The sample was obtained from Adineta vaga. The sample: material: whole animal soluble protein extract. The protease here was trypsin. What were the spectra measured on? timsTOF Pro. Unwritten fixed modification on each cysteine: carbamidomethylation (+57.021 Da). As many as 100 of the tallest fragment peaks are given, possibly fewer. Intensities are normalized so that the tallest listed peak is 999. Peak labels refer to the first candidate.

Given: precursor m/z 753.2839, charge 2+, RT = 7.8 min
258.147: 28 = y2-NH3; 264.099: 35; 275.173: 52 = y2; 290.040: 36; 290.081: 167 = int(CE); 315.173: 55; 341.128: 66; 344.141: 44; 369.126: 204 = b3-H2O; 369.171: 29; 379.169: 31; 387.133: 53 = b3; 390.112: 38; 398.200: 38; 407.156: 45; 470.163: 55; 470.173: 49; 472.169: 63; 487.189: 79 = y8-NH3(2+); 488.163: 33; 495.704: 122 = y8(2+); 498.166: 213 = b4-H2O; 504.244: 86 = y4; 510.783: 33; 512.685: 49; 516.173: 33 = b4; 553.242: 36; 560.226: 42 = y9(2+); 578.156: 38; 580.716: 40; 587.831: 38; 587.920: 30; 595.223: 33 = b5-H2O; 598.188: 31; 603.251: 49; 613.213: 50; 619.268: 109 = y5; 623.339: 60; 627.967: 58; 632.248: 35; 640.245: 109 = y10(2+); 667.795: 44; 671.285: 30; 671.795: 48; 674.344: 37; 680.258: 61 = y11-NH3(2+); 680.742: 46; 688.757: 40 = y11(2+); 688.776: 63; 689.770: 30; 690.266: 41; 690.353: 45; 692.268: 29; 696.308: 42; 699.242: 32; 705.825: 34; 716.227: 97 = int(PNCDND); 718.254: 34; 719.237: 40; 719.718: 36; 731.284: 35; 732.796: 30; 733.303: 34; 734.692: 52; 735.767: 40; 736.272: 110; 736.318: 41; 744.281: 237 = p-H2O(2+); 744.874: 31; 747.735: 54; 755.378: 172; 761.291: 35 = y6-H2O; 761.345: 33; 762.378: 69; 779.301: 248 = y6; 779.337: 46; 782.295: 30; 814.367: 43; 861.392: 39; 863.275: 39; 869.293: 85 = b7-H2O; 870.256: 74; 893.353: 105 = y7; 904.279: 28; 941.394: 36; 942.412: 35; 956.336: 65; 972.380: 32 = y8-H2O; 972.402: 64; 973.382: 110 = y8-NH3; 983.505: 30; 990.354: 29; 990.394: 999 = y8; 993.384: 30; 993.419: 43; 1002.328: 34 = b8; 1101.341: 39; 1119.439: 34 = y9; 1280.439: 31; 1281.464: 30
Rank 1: EPCEPNCDNDQK - 99%
Formula: C57H88N18O26S2; Matched intensity: 52%; Bond coverage: 9 of 11; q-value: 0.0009; Neutral mass: 1504.553 Da